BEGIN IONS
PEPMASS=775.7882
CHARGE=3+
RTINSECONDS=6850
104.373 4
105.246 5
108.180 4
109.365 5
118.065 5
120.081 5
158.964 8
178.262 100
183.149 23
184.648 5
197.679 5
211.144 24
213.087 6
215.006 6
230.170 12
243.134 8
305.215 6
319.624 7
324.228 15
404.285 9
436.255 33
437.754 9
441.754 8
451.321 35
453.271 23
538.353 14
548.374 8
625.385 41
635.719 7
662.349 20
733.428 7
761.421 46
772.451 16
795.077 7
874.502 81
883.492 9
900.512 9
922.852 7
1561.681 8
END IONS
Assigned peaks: {"451.321": "y1 +K(+304.21)", "538.353": "y2 +S", "625.385": "y3 +S", "772.451": "y4 +F", "900.512": "y5 +Q", "436.255": "b1 +(+304.21)-M", "662.349": "b3 +PE", "761.421": "b4 +V", "874.502": "b5 +I", "883.492": "y5-NH3", "441.754": "y5-H2O^2+", "733.428": "a4", "183.149": "int IP-CO", "211.144": "int IP", "243.134": "int LE", "324.228": "int IPI", "453.271": "int PILE", "120.081": "imm. F", "305.215": "whole tag"}
Peptide call: (+304.21)-MPEVIPILEVQFSSK(+304.21) (confident)
Mods: a TMTpro tag on the N-terminus and a TMTpro tag on K15
Chemical formula: C95[13C]14H179N19[15N]4O29S
Theoretical neutral mass: 2324.3311 Da
Intensity explained: 65%
Protein's organism: Mus musculus
Measured neutral mass: 2324.343 Da
Residues the ladder does not order: P2-E3, P6-V10

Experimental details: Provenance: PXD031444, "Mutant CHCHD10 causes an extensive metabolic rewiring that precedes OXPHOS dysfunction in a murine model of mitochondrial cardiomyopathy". Biological source: Mus musculus. The sample: material: heart. Enzyme: trypsin. For these measurements the instrument was Orbitrap Fusion Lumos and fragmentation was done by HCD.